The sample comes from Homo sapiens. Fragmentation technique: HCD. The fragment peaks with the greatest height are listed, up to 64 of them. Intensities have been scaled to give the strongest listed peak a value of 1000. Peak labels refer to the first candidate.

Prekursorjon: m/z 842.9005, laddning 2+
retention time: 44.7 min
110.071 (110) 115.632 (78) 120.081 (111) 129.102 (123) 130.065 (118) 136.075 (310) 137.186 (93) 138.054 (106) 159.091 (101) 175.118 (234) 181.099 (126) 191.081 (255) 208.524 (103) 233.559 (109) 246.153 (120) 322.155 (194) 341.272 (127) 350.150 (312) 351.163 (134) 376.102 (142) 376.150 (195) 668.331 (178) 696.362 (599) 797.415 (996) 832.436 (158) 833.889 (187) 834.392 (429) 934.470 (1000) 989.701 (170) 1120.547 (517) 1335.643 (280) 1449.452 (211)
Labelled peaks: y1 (175.118), y6 (696.362), y7 (797.415), y8 (934.470), y9 (1120.547), y11 (1335.643), y11++ (668.331), b2 (350.150), a2 (322.155), precursor-H2O++ (833.889), precursor-NH3++ (834.392), imm(H) (110.071), imm(Y) (136.075), imm(W) (159.091)
Plausible peptides:
#1 YWTNWHTGTISYR (0.99)
Mods: none
Molecular formula: C79H105N21O21
Calculated mass: 1683.7794 Da
Explained intensity: 69%
Cleavages seen: 6 of 12
From protein: Prolow-density lipoprotein receptor-related protein 1 (LRP1, Q07954)
Protein's organism: Homo sapiens
Measured neutral mass: 1683.786 Da
Residues the ladder does not order: Y1-W2, T3-N4, G8-Y12